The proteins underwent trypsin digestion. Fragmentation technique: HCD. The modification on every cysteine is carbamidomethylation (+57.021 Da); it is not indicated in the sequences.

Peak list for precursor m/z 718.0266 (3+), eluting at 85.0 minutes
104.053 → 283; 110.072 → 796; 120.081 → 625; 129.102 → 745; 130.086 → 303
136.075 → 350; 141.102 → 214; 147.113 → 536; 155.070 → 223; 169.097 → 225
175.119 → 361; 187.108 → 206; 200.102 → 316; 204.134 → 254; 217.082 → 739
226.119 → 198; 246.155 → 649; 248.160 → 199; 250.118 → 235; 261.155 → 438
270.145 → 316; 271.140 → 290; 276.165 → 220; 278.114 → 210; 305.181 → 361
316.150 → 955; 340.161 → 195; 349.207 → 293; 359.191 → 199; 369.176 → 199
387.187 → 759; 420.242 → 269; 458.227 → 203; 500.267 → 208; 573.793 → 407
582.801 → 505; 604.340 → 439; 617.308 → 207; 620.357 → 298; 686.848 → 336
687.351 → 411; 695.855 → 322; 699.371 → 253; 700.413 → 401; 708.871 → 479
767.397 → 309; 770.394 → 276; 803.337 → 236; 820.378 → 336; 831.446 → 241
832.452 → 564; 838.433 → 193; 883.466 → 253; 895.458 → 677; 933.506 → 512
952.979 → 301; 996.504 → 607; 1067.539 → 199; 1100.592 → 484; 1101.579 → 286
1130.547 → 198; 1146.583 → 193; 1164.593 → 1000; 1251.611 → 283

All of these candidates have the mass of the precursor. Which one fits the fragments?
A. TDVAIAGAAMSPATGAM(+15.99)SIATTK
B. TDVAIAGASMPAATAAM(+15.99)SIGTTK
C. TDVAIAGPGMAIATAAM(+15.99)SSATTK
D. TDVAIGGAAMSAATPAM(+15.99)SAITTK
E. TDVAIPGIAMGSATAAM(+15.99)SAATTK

A; TDVAIAGAAMSPATGAM(+15.99)SIATTK. Per candidate, the matched b and y ions number 19 for A, 11 for B, 8 for C, 10 for D and 8 for E.

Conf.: almost certain
Peak assignments: 147.11 is y1 | 248.16 is y2 | 349.21 is y3 | 420.24 is y4 | 620.36 is y6 | 767.40 is y7 | 838.43 is y8 | 895.46 is y9 | 996.50 is y10 | 1067.54 is y11 | 1164.59 is y12 | 582.80 is y12²⁺ | 1251.61 is y13 | 217.08 is b2 | 316.15 is b3 | 387.19 is b4 | 500.27 is b5 | 699.37 is b8 | 770.39 is b9 | 129.10 is y1-H2O | 130.09 is y1-NH3 | 1100.59 is y12-CH4SO | 1146.58 is y12-H2O | 573.79 is y12-H2O²⁺ | 617.31 is y13-H2O²⁺ | 369.18 is b4-H2O | 359.19 is a4 | 141.10 is PA-CO internal | 169.10 is PA internal | 200.10 is AGA internal | 270.15 is PAT internal | 271.14 is AGAA internal | 104.05 is immonium M